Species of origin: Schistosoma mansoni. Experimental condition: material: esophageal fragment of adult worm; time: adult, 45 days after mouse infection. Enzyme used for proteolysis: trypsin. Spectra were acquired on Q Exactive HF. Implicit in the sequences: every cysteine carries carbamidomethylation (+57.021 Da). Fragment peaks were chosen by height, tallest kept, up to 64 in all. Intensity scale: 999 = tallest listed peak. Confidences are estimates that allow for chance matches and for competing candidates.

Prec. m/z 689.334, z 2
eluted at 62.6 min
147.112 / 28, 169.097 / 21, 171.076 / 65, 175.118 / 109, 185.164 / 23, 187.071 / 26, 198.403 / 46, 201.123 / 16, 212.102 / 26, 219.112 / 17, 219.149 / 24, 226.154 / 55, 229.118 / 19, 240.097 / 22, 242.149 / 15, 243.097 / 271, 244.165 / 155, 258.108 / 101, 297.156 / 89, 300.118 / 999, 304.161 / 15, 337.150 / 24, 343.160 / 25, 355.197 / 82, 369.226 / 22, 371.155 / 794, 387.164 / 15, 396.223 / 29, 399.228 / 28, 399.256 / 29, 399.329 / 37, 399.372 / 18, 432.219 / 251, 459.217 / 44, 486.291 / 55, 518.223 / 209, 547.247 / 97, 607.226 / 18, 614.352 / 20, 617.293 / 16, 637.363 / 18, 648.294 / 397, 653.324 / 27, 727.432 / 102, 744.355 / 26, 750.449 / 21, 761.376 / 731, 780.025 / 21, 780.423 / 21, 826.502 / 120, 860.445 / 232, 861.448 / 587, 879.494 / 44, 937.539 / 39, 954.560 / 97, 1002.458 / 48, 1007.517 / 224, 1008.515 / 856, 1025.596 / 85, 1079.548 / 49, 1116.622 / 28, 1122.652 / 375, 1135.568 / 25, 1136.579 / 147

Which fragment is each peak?
175.118 y1; 304.161 y2; 432.219 y3; 547.247 y4; 648.294 y5; 761.376 y6; 860.445 y7; 1007.517 y8; 1135.568 y10; 243.097 b2; 300.118 b3; 371.155 b4; 518.223 b5; 617.293 b6; 744.355 y6-NH3; 343.160 a4; 187.071 internal-EG; 219.112 internal-AF; 240.097 internal-QE-H2O; 258.108 internal-QE

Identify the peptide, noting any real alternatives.
(ac)-AEGAFVITDQER
Conf.: 0.99

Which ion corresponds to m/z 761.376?
The signal at m/z 761.376 is annotated y6: the last 6 residues (ITDQER), charge 1+.

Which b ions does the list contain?
b2, b3, b4, b5 and b6.